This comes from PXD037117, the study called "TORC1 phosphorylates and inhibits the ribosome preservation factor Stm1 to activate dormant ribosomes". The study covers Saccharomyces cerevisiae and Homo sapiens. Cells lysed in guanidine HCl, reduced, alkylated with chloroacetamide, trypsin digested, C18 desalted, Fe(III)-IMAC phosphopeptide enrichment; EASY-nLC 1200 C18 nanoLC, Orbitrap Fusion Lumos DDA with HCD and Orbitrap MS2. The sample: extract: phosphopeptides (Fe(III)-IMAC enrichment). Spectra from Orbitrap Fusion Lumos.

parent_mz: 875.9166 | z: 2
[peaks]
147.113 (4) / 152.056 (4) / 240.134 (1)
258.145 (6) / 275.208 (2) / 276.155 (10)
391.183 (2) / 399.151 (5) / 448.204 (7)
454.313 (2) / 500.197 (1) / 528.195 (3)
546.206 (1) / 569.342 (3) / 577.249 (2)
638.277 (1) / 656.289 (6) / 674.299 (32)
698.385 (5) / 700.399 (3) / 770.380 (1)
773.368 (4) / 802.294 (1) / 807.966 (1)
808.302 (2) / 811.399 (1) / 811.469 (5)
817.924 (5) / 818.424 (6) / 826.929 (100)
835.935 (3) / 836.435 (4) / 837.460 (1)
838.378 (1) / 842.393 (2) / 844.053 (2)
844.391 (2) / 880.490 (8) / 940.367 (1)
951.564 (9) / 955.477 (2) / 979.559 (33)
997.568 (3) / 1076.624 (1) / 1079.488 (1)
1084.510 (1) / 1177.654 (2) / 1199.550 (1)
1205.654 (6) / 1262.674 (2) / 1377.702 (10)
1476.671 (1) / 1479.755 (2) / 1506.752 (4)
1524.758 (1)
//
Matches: {"IALRDEIS[Phospho]VPEGDEK": "99%"}
PTMs: phosphorylation on S8
Calculated mass: 1749.8186 Da
Error: +0.0 ppm
Stretches of unproven order: I1-R4
Fragment ions: 147.113 (y1), 276.155 (y2), 391.183 (y3), 448.204 (y4), 577.249 (y5), 674.299 (y6), 773.368 (y7), 940.367 (y8), 454.313 (b4), 569.342 (b5), 698.385 (b6), 811.469 (b7), 258.145 (y2-H2O), 656.289 (y6-H2O), 842.393 (y8-H3PO4), 955.477 (y9-H3PO4), 1084.510 (y10-H3PO4), 1199.550 (y11-H3PO4), 770.380 (y14-H3PO4(2+)), 880.490 (b8-H3PO4), 979.559 (b9-H3PO4), 1205.654 (b11-H3PO4), 1262.674 (b12-H3PO4), 1377.702 (b13-H3PO4), 1506.752 (b14-H3PO4), 826.929 (precursor-H3PO4(2+)), 399.151 (internal PEGD), 528.195 (internal PEGDE)